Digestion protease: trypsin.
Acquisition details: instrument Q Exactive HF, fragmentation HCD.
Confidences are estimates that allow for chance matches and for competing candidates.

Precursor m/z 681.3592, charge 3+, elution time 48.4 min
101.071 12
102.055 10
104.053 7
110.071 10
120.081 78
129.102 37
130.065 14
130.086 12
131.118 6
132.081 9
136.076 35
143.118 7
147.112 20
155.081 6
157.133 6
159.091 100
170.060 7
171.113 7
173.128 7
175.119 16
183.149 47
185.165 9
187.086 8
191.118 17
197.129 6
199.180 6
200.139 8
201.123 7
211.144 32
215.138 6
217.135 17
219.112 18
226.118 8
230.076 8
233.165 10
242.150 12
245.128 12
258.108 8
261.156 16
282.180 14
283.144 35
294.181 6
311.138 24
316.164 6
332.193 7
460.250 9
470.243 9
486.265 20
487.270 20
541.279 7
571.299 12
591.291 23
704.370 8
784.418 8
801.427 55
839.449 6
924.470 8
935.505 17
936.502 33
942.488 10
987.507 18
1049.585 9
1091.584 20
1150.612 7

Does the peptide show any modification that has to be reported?
No, nothing to report.

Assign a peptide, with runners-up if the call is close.
LQGTLTAQEIWPIMQANK [99%]

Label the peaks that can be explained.
- 159.091: immonium W
- 801.427: y7
- 129.102: y1-H2O
- 591.291: y5
- 147.112: y1
- 987.507: y8
- 261.156: y2
- 242.150: b2
- 101.071: immonium Q
- 130.086: y1-NH3
- 102.055: immonium E
- 942.488: b9
- 470.243: internal PIMQ
- 460.250: y4
- 924.470: b9-H2O
- 704.370: y6
- 332.193: y3
- 104.053: immonium M
- 541.279: internal PIMQA

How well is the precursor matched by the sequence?
We calculate m/z 681.3628, so the error is -5.3 ppm.

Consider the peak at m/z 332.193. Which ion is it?
m/z 332.193 is assigned as y3, that is, the last 3 residues (ANK), charge 1+.

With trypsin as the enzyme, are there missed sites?
None were missed.

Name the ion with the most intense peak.
The peak at m/z 159.091 is assigned to immonium W, which represents the immonium ion of tryptophan.